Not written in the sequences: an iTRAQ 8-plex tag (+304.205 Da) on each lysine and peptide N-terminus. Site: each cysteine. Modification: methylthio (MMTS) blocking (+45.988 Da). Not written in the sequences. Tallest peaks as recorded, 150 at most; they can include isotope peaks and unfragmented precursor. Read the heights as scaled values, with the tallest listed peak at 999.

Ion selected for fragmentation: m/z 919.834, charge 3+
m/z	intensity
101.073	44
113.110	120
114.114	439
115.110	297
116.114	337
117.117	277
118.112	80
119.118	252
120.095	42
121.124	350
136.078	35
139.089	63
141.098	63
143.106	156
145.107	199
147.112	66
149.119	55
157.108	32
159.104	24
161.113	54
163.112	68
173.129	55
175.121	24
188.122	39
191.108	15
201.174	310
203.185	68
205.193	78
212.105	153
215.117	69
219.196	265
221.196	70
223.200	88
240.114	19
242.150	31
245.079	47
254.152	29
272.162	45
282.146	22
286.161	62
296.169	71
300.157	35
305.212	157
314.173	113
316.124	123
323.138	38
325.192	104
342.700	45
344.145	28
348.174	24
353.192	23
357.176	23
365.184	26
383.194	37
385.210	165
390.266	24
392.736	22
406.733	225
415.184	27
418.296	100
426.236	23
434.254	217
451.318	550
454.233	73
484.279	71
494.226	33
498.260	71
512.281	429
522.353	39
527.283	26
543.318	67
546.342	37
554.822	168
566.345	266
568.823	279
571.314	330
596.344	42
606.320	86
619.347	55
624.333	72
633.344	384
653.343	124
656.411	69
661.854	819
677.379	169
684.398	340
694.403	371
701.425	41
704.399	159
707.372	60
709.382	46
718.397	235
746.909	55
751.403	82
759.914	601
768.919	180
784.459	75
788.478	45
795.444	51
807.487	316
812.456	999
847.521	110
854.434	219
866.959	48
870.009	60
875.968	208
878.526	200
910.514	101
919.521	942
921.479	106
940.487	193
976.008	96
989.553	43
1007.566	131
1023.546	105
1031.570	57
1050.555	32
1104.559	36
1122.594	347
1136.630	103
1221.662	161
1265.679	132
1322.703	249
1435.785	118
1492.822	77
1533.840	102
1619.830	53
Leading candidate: no reliable match

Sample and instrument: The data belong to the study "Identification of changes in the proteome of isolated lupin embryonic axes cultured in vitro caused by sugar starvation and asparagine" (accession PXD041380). Species in the dataset: Lupinus albus and Lupinus mutabilis. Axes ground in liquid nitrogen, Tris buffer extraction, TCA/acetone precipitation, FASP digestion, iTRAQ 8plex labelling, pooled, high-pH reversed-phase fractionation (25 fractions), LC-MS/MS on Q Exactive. The protease used was trypsin. The experiment used Q Exactive as its mass spectrometer.